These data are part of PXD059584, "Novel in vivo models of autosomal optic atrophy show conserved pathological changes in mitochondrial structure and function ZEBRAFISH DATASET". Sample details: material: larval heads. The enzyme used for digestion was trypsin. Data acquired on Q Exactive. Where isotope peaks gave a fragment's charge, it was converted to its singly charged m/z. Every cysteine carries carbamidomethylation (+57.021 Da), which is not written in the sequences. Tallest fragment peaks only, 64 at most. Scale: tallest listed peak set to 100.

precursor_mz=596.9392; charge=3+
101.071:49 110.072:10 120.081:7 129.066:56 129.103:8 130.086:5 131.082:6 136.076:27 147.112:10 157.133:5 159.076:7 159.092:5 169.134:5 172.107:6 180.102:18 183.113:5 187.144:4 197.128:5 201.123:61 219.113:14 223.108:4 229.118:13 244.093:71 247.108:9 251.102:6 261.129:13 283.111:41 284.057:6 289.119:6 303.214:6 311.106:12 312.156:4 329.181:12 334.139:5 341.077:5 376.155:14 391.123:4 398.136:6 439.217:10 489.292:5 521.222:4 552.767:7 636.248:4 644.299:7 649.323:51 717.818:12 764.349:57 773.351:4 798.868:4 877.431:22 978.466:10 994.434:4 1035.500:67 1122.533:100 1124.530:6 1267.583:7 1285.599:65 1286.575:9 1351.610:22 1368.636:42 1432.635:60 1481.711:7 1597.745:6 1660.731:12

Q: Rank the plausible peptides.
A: GADIM[Oxidation]YSGTIDCWRK
Probability: 99%
Other possibilities: -

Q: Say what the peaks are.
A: y1 (147.112); y2 (303.214); y3 (489.292); y4 (649.323); y5 (764.349); y6 (877.431); y6²⁺ (439.217); y8 (1035.500); y9 (1122.533); y10 (1285.599); y11 (1432.635); y12²⁺ (773.351); y13 (1660.731); b2 (129.066); b3 (244.093); y1-H2O (129.103); y1-NH3 (130.086); y9-H2O²⁺ (552.767); y10-H2O (1267.583); y11-CH4SO (1368.636); y12-CH4SO (1481.711); a2 (101.071); internal GT-CO (131.082); internal GT (159.076); internal DI-CO (201.123); internal YS-CO (223.108); internal DI (229.118); internal YS (251.102); internal IM[Oxidation] (261.129); internal M[Oxidation]Y-CO (283.111); internal M[Oxidation]Y (311.106); internal DIM[Oxidation] (376.155); internal M[Oxidation]YS (398.136); immonium Y (136.076); immonium W (159.092)